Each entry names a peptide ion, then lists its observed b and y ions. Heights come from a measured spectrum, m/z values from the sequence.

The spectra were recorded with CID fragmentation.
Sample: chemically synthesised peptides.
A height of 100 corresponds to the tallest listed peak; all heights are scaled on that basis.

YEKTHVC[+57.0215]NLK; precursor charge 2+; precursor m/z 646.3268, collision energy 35
260.197 12 y2
293.113 49 b2
317.173 6 y5^2
330.161 21 b5^2
374.240 7 y3
379.695 1 b6^2
385.703 5 y6^2
421.208 20 b3
436.226 11 y7^2
459.711 3 b7^2
500.274 100 y8^2
516.732 24 b8^2
522.256 71 b4
534.270 74 y4
564.795 68 y9^2
573.274 72 b9^2
633.339 52 y5
659.315 10 b5
758.383 50 b6
770.398 86 y6
871.445 97 y7
918.414 22 b7
999.540 41 y8
1032.457 15 b8
1128.583 3 y9
1145.541 34 b9

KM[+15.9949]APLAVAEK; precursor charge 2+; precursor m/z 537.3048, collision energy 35
259.153 9 y5^2
276.138 16 b2
276.155 16 y2
279.159 1 b5^2
314.678 1 b6^2
347.175 38 b3
347.193 38 y3
364.212 9 b7^2
364.221 9 y7^2
399.731 5 b8^2
399.740 5 y8^2
444.228 1 b4
446.261 12 y4
464.252 2 b9^2
473.257 7 y9^2
517.298 9 y5
557.312 4 b5
628.349 16 b6
630.382 4 y6
727.417 91 b7
727.435 91 y7
798.454 100 b8
798.472 100 y8
927.497 25 b9
945.507 92 y9

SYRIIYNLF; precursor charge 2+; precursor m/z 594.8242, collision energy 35
166.086 1 y1
251.103 1 b2
279.170 7 y2
317.190 1 b5^2
393.213 5 y3
398.721 1 b6^2
407.204 5 b3
455.743 13 b7^2
512.285 100 b8^2
520.288 4 b4
551.308 1 y8^2
556.277 20 y4
633.372 29 b5
669.361 2 y5
782.445 3 y6
796.435 13 b6
910.478 20 b7
938.546 1 y7
1023.562 20 b8

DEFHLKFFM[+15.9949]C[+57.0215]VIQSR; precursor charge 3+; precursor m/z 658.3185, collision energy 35
245.077 11 b2
252.150 1 y4^2
262.151 6 y2
265.106 1 b4^2
381.700 4 y6^2
390.210 22 y3
392.145 2 b3
455.218 9 y7^2
459.229 5 b7^2
503.294 67 y4
529.204 41 b4
532.764 6 b8^2
602.286 40 y9^2
602.362 40 y5
606.281 12 b9^2
642.288 25 b5
666.334 30 y10^2
686.297 14 b10^2
722.876 100 y11^2
735.831 33 b11^2
762.393 42 y6
770.383 10 b6
791.405 75 y12^2
792.373 27 b12^2
864.939 30 y13^2
899.918 9 b14^2
909.428 12 y7
917.452 6 b7
929.461 1 y14^2
1056.496 6 y8
1064.520 8 b8
1203.565 4 y9
1211.555 4 b9
1331.660 1 y10
1371.586 1 b10
1583.739 1 b12

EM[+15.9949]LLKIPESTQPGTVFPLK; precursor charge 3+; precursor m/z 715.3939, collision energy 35
252.663 1 y4^2
260.197 1 y2
277.085 1 b2
302.197 1 y5^2
357.250 5 y3
381.231 1 y7^2
390.169 1 b3
421.246 5 b7^2
429.758 29 y8^2
493.787 2 y9^2
503.253 1 b4
504.318 6 y4
529.284 1 b9^2
544.311 4 y10^2
579.807 6 b10^2
587.827 2 y11^2
603.386 2 y5
631.348 2 b5
643.837 31 b11^2
652.348 1 y12^2
692.363 7 b12^2
700.875 10 y13^2
704.434 8 y6
744.432 7 b6
757.417 2 y14^2
761.456 6 y7
771.398 1 b14^2
820.932 1 b15^2
821.464 7 y15^2
841.485 3 b7
858.508 100 y8
878.006 4 y16^2
934.548 8 y17^2
942.992 1 b17^2
970.528 2 b8
986.567 5 y9
999.534 1 b18^2
1057.560 1 b9
1087.615 1 y10
1158.608 5 b10
1174.647 1 y11
1286.666 6 b11
1303.689 1 y12
1513.826 1 y14

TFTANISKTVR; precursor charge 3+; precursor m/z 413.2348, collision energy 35
137.597 1 y2^2
175.119 1 y1
188.121 1 y3^2
249.123 14 b2
252.169 1 y4^2
274.187 1 y2
295.685 1 y5^2
350.171 1 b3
352.227 1 y6^2
375.235 2 y3
409.248 1 y7^2
421.208 1 b4
432.235 1 b8^2
444.767 5 y8^2
482.759 1 b9^2
495.291 100 y9^2
503.330 1 y4
532.293 1 b10^2
535.251 1 b5
568.825 2 y10^2
590.362 1 y5
648.335 1 b6
703.446 1 y6
735.367 1 b7
817.489 1 y7
863.462 1 b8
888.526 1 y8
989.574 1 y9

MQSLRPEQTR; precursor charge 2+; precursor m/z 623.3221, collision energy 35
175.119 2 y1
260.106 18 b2
276.167 7 y2
315.664 4 y5^2
347.138 13 b3
357.192 5 b6^2
393.714 7 y6^2
404.225 52 y3
450.257 10 y7^2
460.222 3 b4
485.742 6 b8^2
493.773 16 y8^2
533.268 5 y4
536.266 9 b9^2
557.802 13 y9^2
616.324 53 b5
630.321 100 y5
713.376 4 b6
786.422 2 y6
842.419 74 b7
899.506 3 y7
970.477 44 b8
986.538 4 y8
1071.525 27 b9
1114.596 1 y9

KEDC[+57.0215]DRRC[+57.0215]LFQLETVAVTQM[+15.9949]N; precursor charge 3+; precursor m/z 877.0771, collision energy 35
258.145 1 b2
267.105 1 b4^2
280.096 5 y2
373.172 2 b3
408.155 2 y3
480.719 1 b7^2
509.202 7 y4
533.202 1 b4
560.735 1 b8^2
608.271 3 y5
617.277 1 b9^2
648.229 8 b5
679.308 4 y6
690.811 2 b10^2
754.840 3 b11^2
778.376 8 y7
804.331 1 b6
811.382 4 b12^2
875.904 1 b13^2
879.424 1 y8
913.450 1 y15^2
926.427 4 b14^2
960.432 1 b7
975.962 28 b15^2
991.501 16 y16^2
1008.467 1 y9
1011.480 33 b16^2
1061.014 100 b17^2
1111.538 18 b18^2
1120.462 4 b8
1121.551 2 y10
1129.030 7 y18^2
1175.568 51 b19^2
1186.543 3 y19^2
1233.546 1 b9
1249.085 2 b20^2
1249.609 5 y11
1251.065 3 y20^2
1380.615 1 b10
1396.678 1 y12
1508.673 1 b11
1509.762 1 y13
1669.792 1 y14
1825.894 1 y15

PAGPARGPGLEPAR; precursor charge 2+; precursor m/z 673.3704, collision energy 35
226.119 3 b3
246.156 1 y2
304.169 1 b7^2
323.171 1 b4
343.209 63 y3
352.696 1 b8^2
370.208 1 y7^2
381.206 1 b9^2
394.208 3 b5
437.748 2 b10^2
472.251 4 y4
476.770 4 y9^2
502.270 3 b11^2
512.288 1 y10^2
550.310 17 b6
560.815 6 y11^2
585.336 3 y5
586.315 3 b13^2
589.325 10 y12^2
607.331 7 b7
624.844 6 y13^2
642.357 7 y6
704.384 1 b8
739.410 12 y7
761.405 4 b9
796.431 38 y8
874.489 10 b10
952.532 1 y9
1003.532 100 b11
1023.569 1 y10
1100.585 1 b12
1120.622 1 y11
1171.622 16 b13
1177.644 1 y12
1248.681 1 y13

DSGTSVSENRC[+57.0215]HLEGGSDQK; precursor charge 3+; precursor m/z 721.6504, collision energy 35
203.066 1 b2
239.119 3 y4^2
260.088 1 b3
275.171 7 y2
296.140 1 y6^2
361.135 1 b4
390.198 1 y3
417.204 1 y8^2
448.167 1 b5
477.230 1 y4
485.733 1 y9^2
517.231 1 b10^2
534.252 1 y5
547.236 1 b6
565.748 1 y10^2
591.273 6 y6
597.246 1 b11^2
634.268 1 b7
665.776 9 b12^2
700.820 9 y12^2
763.310 1 b8
765.342 4 y13^2
786.839 14 b14^2
808.858 30 y14^2
815.350 4 b15^2
833.400 6 y8
843.860 6 b16^2
858.392 13 y15^2
877.353 1 b9
887.376 11 b17^2
901.908 22 y16^2
944.890 100 b18^2
952.432 4 y17^2
970.459 2 y9
980.943 11 y18^2
1008.919 13 b19^2
1024.458 1 y19^2
1033.454 1 b10
1130.490 1 y10
1193.485 1 b11
1286.591 1 y11
1330.544 1 b12
1400.634 1 y12
1443.628 1 b13
1529.676 1 y13
1572.671 1 b14
1629.692 1 b15
1686.714 1 b16

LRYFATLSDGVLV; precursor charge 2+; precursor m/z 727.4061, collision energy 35
231.170 15 y2
270.192 4 b2
330.239 1 y3
387.260 1 y4
433.250 2 b7^2
433.256 2 b3
502.287 3 y5
534.280 1 b9^2
562.790 5 b10^2
580.324 8 b4
589.319 19 y6
612.325 63 b11^2
651.361 18 b5
668.867 100 b12^2
702.403 6 y7
752.409 11 b6
803.451 7 y8
865.493 31 b7
874.488 3 y9
952.525 11 b8
1021.556 2 y10
1067.552 10 b9
1124.573 7 b10
1184.620 2 y11
1223.642 91 b11
1336.726 2 b12